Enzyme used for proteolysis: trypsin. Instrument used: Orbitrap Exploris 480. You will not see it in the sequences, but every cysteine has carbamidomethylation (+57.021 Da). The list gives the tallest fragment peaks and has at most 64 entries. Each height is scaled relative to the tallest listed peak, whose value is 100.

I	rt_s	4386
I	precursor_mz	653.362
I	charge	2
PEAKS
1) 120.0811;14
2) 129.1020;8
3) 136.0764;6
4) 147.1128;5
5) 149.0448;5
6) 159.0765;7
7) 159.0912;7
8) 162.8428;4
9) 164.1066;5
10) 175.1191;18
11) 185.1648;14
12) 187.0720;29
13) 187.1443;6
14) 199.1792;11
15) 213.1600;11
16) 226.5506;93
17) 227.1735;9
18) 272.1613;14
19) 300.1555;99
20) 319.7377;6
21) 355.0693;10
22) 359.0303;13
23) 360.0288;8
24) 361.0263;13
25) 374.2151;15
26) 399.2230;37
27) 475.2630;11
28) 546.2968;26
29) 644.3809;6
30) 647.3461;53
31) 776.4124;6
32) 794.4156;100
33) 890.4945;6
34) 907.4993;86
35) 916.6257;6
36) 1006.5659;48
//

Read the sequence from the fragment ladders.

The 2+ precursor ion, m/z 653.362, has neutral mass 1304.709 Da.

y series read C-terminus first; origin at water plus a proton (19.018):
y1 175.1191: +156.1013 = R
y? 374.2151: +199.0960 = a gap that could be A + Q
y? 475.2630: +101.0479 = T
y? 546.2968: +71.0338 = A
y? 647.3461: +101.0493 = T
y? 794.4156: +147.0695 = F
y? 907.4993: +113.0837 = L/I
y? 1006.5659: +99.0666 = V
Whole peptide (MH+) minus the last y ion: 299.15 = a gap that could be L/I + W

b series from the N-terminal end, starting value H+ (1.007):
b? 187.0720: +186.0647 = a gap that could be W, or A + D, or E + G
b? 300.1555: +113.0835 = L/I
b? 399.2230: +99.0675 = V

So far the sequence reads <gap 186.0647>LVLFTAT<gap 199.0960>R, with masses in place of the unread parts. Leu and Ile weigh the same, so both are written L.

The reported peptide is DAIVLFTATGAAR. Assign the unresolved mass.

186.0647 = DA (calculated 186.064)
199.0960 = GAA (calculated 199.096)
Its calculated mass is 1304.709 Da, and the precursor gives 1304.709.

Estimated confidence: 0.99
Peak assignments:
mz,ion
120.08,immonium F
159.08,a2
175.12,y1
185.16,internal-IV-CO
187.07,b2
213.16,internal-IV
272.16,a3
300.16,b3
374.22,y4
399.22,b4
475.26,y5
546.30,y6
647.35,y7
776.41,y8-H2O
794.42,y8
907.50,y9
1006.57,y10